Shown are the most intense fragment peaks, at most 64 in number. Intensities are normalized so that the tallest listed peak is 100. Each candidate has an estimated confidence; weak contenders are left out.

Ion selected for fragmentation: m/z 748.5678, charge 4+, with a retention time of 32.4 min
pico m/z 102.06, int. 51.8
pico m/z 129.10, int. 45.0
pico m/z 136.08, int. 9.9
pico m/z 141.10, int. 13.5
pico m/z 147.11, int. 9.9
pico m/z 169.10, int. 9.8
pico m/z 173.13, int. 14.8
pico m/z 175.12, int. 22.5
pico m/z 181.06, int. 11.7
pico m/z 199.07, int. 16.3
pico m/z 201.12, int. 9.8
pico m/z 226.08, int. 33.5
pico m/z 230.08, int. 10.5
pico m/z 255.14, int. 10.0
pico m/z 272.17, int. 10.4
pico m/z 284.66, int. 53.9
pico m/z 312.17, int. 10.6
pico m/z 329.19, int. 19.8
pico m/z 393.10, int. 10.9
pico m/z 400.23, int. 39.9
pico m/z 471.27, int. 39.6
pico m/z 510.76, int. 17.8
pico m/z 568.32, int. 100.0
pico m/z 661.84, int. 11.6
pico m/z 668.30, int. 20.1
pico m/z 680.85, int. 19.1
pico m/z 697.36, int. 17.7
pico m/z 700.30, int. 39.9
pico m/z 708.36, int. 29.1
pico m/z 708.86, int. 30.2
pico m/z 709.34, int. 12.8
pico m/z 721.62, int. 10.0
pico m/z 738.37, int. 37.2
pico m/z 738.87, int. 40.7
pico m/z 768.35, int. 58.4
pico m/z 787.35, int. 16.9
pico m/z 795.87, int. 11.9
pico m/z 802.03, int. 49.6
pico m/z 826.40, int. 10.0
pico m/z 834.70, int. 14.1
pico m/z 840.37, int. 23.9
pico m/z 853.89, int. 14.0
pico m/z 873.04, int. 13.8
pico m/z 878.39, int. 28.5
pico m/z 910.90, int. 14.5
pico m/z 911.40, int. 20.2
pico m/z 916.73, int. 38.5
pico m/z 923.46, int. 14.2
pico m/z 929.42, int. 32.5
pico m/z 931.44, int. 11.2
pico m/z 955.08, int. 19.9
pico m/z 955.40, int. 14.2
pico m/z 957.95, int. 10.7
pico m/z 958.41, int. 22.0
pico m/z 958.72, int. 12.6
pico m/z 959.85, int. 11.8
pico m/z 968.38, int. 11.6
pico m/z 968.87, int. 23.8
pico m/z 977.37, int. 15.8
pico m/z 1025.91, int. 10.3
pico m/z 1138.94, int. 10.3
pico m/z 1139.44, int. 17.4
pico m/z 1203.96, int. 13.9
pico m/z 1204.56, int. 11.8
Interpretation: ENDNDTPRNDDDDDRPSPPEEPAAGPR (99%)
Formula: C118H179N39O53
Monoisotopic mass: 2990.2510 Da
Error: -3.0 ppm
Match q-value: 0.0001
Protein match: Proteasome subunit alpha type-1 (Prosalpha6, P12881)
Protein's organism: Drosophila melanogaster
Observed mass: 2990.242 Da
Residues whose order the peaks leave open: E1-N2, P7-D10, R15-S17
Peaks accounted for:
y1: 175.12
y2: 272.17
y3: 329.19
y4: 400.23
y5: 471.27
y6: 568.32
y6^2: 284.66
y7: 697.36
y8: 826.40
y9: 923.46
y10^2: 510.76
y13^2: 680.85
y14^2: 738.37
y15^2: 795.87
y17^2: 910.90
y21^3: 768.35
y22^3: 802.03
y23^3: 840.37
y24^3: 878.39
y25^3: 916.73
y2-NH3: 255.14
y3-NH3: 312.17
b2-H2O: 226.08
b17-H2O^2: 977.37
b18-H2O^2: 1025.91
b20-H2O^2: 1138.94
b20-NH3^2: 1139.44
b21-NH3^2: 1203.96
a1: 102.06
PA-CO internal: 141.10
PA internal: 169.10
ND internal: 230.08
y14^2 iso1: 738.87
y17^2 iso1: 911.40

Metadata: Taxon: Drosophila melanogaster. The proteins underwent trypsin digestion. The fragmentation method was HCD, and the measurements were made on Q Exactive.